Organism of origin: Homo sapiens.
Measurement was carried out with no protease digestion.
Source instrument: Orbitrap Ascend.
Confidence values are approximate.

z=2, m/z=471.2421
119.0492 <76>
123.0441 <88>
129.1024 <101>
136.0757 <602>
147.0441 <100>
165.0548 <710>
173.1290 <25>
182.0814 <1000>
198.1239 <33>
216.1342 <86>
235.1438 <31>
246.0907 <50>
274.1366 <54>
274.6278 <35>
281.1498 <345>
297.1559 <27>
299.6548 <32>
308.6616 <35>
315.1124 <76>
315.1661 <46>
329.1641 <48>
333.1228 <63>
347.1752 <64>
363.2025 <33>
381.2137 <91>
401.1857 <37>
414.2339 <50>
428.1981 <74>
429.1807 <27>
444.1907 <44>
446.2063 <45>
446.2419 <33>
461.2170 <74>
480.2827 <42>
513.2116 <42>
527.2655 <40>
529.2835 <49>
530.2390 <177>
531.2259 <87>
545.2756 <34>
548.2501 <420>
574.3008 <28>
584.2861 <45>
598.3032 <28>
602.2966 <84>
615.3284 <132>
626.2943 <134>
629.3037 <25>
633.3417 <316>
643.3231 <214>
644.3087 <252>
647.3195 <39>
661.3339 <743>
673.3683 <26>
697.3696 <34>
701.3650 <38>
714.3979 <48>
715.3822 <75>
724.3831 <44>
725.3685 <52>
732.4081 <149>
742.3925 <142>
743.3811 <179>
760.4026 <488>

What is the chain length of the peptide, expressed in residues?
A total of 8 residues.

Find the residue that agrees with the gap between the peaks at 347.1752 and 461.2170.
The gap equals 114.0418 and corresponds to asparagine (N), which has a residue mass of 114.0429.

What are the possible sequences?
1. SKMNSIVY (confidence 99%)

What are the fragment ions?
- 182.0814: y1
- 281.1498: y2
- 216.1342: b2
- 347.1752: b3
- 461.2170: b4
- 548.2501: b5
- 274.6278: b5^2+
- 661.3339: b6
- 760.4026: b7
- 198.1239: b2-H2O
- 329.1641: b3-H2O
- 444.1907: b4-NH3
- 530.2390: b5-H2O
- 531.2259: b5-NH3
- 643.3231: b6-H2O
- 644.3087: b6-NH3
- 742.3925: b7-H2O
- 743.3811: b7-NH3
- 633.3417: a6
- 732.4081: a7
- 246.0907: int(MN)
- 297.1559: int(NSI-H2O)
- 315.1124: int(MNS-H2O)
- 315.1661: int(NSI)
- 333.1228: int(MNS)
- 414.2339: int(NSIV)
- 446.2063: int(MNSI)
- 136.0757: immonium Y

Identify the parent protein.
Protein PRRC2C (PRRC2C, Q9Y520), residues 2700 to 2707.

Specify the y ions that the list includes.
y1 and y2.

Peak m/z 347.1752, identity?
m/z 347.1752 is b3: the first 3 residues (SKM), charge 1+.

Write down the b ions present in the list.
b2, b3, b4, b5, b6 and b7.